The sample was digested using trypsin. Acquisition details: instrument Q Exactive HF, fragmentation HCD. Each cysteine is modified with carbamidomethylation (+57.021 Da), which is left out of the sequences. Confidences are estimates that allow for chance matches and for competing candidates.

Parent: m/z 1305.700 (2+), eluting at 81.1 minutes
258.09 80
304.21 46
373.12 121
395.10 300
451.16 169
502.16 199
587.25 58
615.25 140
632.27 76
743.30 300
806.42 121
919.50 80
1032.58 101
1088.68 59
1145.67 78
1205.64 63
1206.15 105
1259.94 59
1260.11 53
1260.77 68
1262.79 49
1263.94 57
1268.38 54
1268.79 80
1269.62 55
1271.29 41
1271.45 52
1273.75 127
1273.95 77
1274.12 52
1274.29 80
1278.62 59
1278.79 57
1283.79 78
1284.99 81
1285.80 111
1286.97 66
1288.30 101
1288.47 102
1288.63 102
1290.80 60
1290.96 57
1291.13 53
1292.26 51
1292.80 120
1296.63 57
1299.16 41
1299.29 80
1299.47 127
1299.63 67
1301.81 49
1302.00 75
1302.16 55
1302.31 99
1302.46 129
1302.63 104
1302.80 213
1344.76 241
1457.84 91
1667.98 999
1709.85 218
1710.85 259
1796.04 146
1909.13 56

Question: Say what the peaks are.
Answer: internal PCD (373.12), internal PCDE (502.16), internal PCDEL (615.25), internal PCDELQ (743.30), y7 (806.42), y8 (919.50), y9 (1032.58), y10 (1145.67), y21++ (1205.64), y21++ 13C (1206.15), y12 (1344.76), y13 (1457.84), y15 (1667.98), y16 (1796.04), y17 (1909.13)

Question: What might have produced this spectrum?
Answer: SIPCDELQPLLAQILIEQFGAVR
Estimated confidence: confident, 99%
Other contenders: nothing close

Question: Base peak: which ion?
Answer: You are looking at y15 at m/z 1667.98, which corresponds to the last 15 residues (PLLAQILIEQFGAVR), charge 1+.

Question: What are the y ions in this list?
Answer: y7, y8, y9, y10, y12, y13, y15, y16, y17 and y21.